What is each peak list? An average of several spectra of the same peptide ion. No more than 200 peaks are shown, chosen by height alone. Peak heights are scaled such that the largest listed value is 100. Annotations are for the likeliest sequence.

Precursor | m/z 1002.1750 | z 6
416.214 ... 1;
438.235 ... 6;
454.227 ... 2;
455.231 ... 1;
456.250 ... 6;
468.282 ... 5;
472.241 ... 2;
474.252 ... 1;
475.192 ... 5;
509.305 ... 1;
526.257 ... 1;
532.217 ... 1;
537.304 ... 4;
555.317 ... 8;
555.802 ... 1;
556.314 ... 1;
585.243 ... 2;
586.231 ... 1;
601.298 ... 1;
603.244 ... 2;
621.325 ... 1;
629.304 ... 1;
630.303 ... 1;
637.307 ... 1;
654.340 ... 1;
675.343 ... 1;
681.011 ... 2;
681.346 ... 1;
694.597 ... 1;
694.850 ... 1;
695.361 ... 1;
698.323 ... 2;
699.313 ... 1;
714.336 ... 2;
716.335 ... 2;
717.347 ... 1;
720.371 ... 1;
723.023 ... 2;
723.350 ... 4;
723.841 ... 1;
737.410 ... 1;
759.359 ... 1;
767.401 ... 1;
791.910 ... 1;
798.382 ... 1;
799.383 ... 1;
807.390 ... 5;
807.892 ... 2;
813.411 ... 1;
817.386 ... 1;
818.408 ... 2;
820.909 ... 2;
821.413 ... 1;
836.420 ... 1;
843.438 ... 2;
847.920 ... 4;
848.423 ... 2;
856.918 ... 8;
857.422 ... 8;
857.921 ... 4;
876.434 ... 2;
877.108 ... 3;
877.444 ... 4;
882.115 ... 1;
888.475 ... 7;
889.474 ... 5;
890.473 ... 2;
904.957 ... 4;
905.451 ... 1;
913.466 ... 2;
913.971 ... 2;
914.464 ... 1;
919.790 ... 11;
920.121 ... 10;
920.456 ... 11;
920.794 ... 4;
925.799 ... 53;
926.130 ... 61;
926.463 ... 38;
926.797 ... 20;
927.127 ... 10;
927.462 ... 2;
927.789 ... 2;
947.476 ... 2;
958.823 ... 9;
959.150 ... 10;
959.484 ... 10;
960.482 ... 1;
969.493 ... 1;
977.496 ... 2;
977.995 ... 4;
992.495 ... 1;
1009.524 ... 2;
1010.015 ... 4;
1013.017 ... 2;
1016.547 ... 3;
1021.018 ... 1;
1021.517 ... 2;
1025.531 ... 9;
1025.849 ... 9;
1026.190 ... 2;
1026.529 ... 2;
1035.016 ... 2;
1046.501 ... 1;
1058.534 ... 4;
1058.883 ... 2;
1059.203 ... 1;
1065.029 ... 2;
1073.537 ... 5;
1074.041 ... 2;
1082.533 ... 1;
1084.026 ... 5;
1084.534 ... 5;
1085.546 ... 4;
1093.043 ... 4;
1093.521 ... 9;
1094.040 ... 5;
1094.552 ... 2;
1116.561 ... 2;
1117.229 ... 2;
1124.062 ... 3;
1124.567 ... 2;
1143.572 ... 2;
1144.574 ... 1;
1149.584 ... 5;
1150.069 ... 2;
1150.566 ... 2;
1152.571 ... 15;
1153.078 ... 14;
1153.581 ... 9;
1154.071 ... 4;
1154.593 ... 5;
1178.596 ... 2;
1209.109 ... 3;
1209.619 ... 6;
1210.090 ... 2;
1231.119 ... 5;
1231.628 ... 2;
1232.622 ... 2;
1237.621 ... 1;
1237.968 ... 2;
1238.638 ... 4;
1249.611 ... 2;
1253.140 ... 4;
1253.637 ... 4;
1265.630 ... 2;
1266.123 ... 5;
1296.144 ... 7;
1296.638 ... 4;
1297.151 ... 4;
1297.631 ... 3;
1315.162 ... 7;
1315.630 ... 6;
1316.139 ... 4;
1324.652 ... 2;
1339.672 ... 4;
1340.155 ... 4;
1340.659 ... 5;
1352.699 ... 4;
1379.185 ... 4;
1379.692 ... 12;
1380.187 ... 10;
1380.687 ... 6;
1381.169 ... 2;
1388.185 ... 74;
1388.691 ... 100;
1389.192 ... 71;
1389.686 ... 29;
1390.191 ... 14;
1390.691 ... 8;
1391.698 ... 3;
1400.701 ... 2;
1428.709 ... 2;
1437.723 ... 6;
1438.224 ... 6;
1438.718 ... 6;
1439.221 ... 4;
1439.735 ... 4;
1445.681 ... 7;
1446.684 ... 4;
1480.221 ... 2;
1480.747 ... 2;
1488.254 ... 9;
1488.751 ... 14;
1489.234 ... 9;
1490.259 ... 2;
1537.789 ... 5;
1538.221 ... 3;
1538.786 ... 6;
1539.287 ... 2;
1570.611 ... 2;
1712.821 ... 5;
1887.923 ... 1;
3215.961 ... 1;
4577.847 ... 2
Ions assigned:
* 888.475 = y8
* 1016.547 = y9 +K
* 456.250 = y12(3+) +VNH
* 1480.747 = y13 +N
* 820.909 = y14(2+) +C(cam)
* 1009.524 = y17(2+) +TYI
* 1073.537 = y18(2+) +Q
* 1124.062 = y19(2+) +T
* 1152.571 = y20(2+) +G
* 1209.109 = y21(2+) +L
* 1296.144 = y23(2+) +SS
* 1339.672 = y24(2+) +S
* 1388.185 = y25(2+) +P
* 925.799 = y25(3+)
* 1437.723 = y26(2+) +V
* 958.823 = y26(3+)
* 1488.254 = y27(2+) +T
* 992.495 = y27(3+)
* 1537.789 = y28(2+) +V
* 1025.531 = y28(3+)
* 1058.534 = y29(3+) +V
* 1116.561 = y31(3+) +SS
* 1237.621 = y34(3+) +YSL
* 475.192 = b4
* 532.217 = b5 +G
* 603.244 = b6 +A
* 716.335 = b7 +L
* 817.386 = b8 +T
* 1445.681 = b14
* 723.350 = b14(2+)
* 807.390 = b16(2+) +PA
* 1712.821 = b17 +V
* 856.918 = b17(2+)
* 913.466 = b18(2+) +L
* 977.496 = b19(2+) +Q
* 1021.018 = b20(2+) +S
* 1093.043 = b22(2+) +SG
* 1149.584 = b23(2+) +L
* 1231.119 = b24(2+) +Y
* 675.343 = y12-17(2+)
* 1065.029 = y18-17(2+)
* 1143.572 = y20-18(2+)
* 1379.185 = y25-18(2+)
* 1379.692 = y25-17(2+)
* 1428.709 = y26-18(2+)
* 585.243 = b6-18
* 586.231 = b6-17
* 698.323 = b7-18
* 699.313 = b7-17
* 799.383 = b8-18
* 714.336 = b14-18(2+)
* 798.382 = b16-18(2+)
* 847.920 = b17-18(2+)
* 904.957 = b18-17(2+)
* 1084.026 = b22-18(2+)
* 1265.630 = b25-18(2+)
* 1266.123 = b25-17(2+)
* 416.214 = internal LQSS
* 472.241 = internal PSSSL
* 509.305 = internal PAVLQ
* 717.347 = b7 isotope
* 723.841 = b14(2+) isotope
* 807.892 = b16(2+) isotope
* 821.413 = y14(2+) isotope
* 848.423 = b17-18(2+) isotope
* 857.422 = b17(2+) isotope
* 857.921 = b17(2+) 2nd isotope
* 889.474 = y8 isotope
* 890.473 = y8 2nd isotope
* 905.451 = b18-17(2+) isotope
* 913.971 = b18(2+) isotope
* 914.464 = b18(2+) 2nd isotope
* 926.130 = y25(3+) isotope
* 926.463 = y25(3+) 2nd isotope
* 926.797 = y25(3+) 3rd isotope
* 959.150 = y26(3+) isotope
* 959.484 = y26(3+) 2nd isotope
* 977.995 = b19(2+) isotope
* 1010.015 = y17(2+) isotope
* 1021.517 = b20(2+) isotope
* 1025.849 = y28(3+) isotope
* 1026.190 = y28(3+) 2nd isotope
* 1026.529 = y28(3+) 3rd isotope
* 1058.883 = y29(3+) isotope
* 1059.203 = y29(3+) 2nd isotope
* 1074.041 = y18(2+) isotope
* 1084.534 = b22-18(2+) isotope
* 1124.567 = y19(2+) isotope
* 1150.069 = b23(2+) isotope
* 1150.566 = b23(2+) 2nd isotope
* 1153.078 = y20(2+) isotope
* 1153.581 = y20(2+) 2nd isotope
* 1154.071 = y20(2+) 3rd isotope
* 1209.619 = y21(2+) isotope
* 1231.628 = b24(2+) isotope
* 1237.968 = y34(3+) isotope
* 1296.638 = y23(2+) isotope
* 1297.151 = y23(2+) 2nd isotope
* 1340.155 = y24(2+) isotope
* 1340.659 = y24(2+) 2nd isotope
* 1380.187 = y25-17(2+) isotope
* 1380.687 = y25-17(2+) 2nd isotope
* 1381.169 = y25-17(2+) 3rd isotope
* 1388.691 = y25(2+) isotope
* 1389.192 = y25(2+) 2nd isotope
* 1389.686 = y25(2+) 3rd isotope
* 1438.224 = y26(2+) isotope
* 1438.718 = y26(2+) 2nd isotope
* 1439.221 = y26(2+) 3rd isotope
* 1446.684 = b14 isotope
* 1488.751 = y27(2+) isotope
* 1489.234 = y27(2+) 2nd isotope
Proposed sequence: SWNSGALTSGVHTFPAVLQSSGLYSLSSVVTVPSSSLGTQTYIC(cam)NVNHKPSNTKVDK [firm]
Explained intensity: 78%; Bonds covered: 32 of 56; Order not fixed by the main ion series: S1-S4, S9-F14, P15-A16, S21-G22, S25-L26, T41-I43, V46-H48, P50-K57

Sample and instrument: Fragmentation = HCD.